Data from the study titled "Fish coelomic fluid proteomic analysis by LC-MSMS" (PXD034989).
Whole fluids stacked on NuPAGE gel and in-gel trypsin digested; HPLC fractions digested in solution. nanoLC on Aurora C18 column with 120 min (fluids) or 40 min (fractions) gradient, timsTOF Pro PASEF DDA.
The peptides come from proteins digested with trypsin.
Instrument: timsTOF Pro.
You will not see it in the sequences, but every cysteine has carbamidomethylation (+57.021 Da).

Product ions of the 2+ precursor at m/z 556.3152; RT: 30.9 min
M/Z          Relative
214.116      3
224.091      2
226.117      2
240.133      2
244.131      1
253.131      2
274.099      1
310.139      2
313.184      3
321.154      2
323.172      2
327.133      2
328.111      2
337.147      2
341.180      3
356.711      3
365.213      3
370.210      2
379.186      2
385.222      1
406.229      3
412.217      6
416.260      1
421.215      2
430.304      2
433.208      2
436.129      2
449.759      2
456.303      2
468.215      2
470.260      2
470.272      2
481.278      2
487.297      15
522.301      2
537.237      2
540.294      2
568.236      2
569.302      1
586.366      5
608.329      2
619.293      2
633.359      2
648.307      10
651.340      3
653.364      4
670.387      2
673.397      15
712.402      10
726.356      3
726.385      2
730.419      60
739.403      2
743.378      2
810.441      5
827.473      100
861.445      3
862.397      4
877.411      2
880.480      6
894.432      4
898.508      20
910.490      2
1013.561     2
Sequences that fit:
1) VNAPGSVAQLR [99%]
Mods: none; Formula: C47H82N16O15; Backbone bonds with an ion: 7 of 10; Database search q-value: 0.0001; Observed mass: 1110.616 Da; Residues the ladder does not order: V1-N2, Q9-R11
Assignments:
* 214.116 = b2
* 226.117 = APG internal
* 244.131 = GSV internal
* 313.184 = AQL internal
* 341.180 = PGSV internal
* 356.711 = y7-H2O²⁺
* 412.217 = PGSVA internal
* 416.260 = y3
* 421.215 = b5-H2O
* 449.759 = y9²⁺
* 470.272 = y4-NH3
* 487.297 = y4
* 586.366 = y5
* 673.397 = y6
* 712.402 = y7-H2O
* 730.419 = y7
* 810.441 = y8-NH3
* 827.473 = y8
* 898.508 = y9